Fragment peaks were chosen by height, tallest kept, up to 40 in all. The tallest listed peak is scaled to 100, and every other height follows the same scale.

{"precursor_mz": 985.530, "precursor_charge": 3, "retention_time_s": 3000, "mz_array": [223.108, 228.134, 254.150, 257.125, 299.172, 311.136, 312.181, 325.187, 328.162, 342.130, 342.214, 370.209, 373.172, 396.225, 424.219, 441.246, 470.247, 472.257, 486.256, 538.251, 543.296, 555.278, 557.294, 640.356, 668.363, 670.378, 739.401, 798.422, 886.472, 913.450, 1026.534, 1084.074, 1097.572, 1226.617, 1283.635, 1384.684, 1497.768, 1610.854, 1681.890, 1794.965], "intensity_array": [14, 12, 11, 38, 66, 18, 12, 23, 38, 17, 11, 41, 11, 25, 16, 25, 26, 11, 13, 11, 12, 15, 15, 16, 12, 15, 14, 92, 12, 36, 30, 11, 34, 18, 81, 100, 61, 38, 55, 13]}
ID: ALNAAFSLATEAIALLTGEALDGTGISAHR [fairly high, 90%]
Mods: none
Elemental formula: C129H212N36O43
Calculated mass: 2953.5509 Da
Matched intensity: 75%
Bond coverage: 18 of 29
Neutral mass: 2953.568 Da
Order taken from the database: A1-N3, F6-L8, A9-A12, G23-T24, G25-I26, S27-A28, H29-R30
Fragment assignments: 312.181 (y2); 470.247 (y4); 640.356 (y6); 798.422 (y8); 913.450 (y9); 1026.534 (y10); 1097.572 (y11); 1226.617 (y12); 1283.635 (y13); 1384.684 (y14); 1497.768 (y15); 1610.854 (y16); 1681.890 (y17); 1794.965 (y18); 1084.074 (y22(2+)); 299.172 (b3); 370.209 (b4); 441.246 (b5); 424.219 (b5-NH3); 342.214 (a4); 228.134 (internal LN); 257.125 (internal NAA); 373.172 (internal ATEA)

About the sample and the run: Proteins were subjected to digestion with trypsin. Acquisition: HCD on Q Exactive.